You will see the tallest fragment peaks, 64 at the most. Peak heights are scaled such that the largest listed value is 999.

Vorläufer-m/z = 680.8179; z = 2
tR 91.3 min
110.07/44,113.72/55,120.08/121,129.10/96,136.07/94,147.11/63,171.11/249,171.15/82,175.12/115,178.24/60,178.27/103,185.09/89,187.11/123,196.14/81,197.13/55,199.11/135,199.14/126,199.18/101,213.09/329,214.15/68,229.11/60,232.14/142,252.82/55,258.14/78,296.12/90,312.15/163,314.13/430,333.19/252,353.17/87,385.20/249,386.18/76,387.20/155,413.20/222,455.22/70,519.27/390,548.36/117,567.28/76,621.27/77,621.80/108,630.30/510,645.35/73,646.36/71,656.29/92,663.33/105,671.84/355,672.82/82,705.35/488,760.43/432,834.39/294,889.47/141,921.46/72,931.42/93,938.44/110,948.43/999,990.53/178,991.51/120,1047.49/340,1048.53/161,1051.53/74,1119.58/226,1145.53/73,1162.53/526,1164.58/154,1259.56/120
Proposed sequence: TPDVNEWWTGR
ID confidence: 0.99
Modified residues: none
Chemical formula: C61H85N17O19
Precursor mass error: +0.4 ppm
Cleavages seen: 10 of 10
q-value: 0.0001
Ions assigned:
110.07/44 = unknown,113.72/55 = unknown,120.08/121 = unknown,129.10/96 = unknown,136.07/94 = unknown,147.11/63 = unknown,171.11/249 = a2,171.15/82 = unknown,175.12/115 = y1,178.24/60 = unknown,178.27/103 = unknown,185.09/89 = internal PD-CO,187.11/123 = unknown,196.14/81 = unknown,197.13/55 = unknown,199.11/135 = b2,199.14/126 = unknown,199.18/101 = unknown,213.09/329 = internal PD,214.15/68 = unknown,229.11/60 = unknown,232.14/142 = y2,252.82/55 = unknown,258.14/78 = unknown,296.12/90 = b3-H2O,312.15/163 = internal PDV,314.13/430 = b3,333.19/252 = y3,353.17/87 = y5^2+,385.20/249 = unknown,386.18/76 = unknown,387.20/155 = unknown,413.20/222 = b4,455.22/70 = unknown,519.27/390 = y4,548.36/117 = unknown,567.28/76 = unknown,621.27/77 = unknown,621.80/108 = unknown,630.30/510 = y10^2+,645.35/73 = unknown,646.36/71 = unknown,656.29/92 = b6,663.33/105 = unknown,671.84/355 = unknown,672.82/82 = unknown,705.35/488 = y5,760.43/432 = unknown,834.39/294 = y6,889.47/141 = unknown,921.46/72 = unknown,931.42/93 = y7-NH3,938.44/110 = unknown,948.43/999 = y7,990.53/178 = unknown,991.51/120 = unknown,1047.49/340 = y8,1048.53/161 = unknown,1051.53/74 = unknown,1119.58/226 = unknown,1145.53/73 = unknown,1162.53/526 = y9,1164.58/154 = unknown,1259.56/120 = y10

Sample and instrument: Digestion: trypsin. Fragmentation | HCD.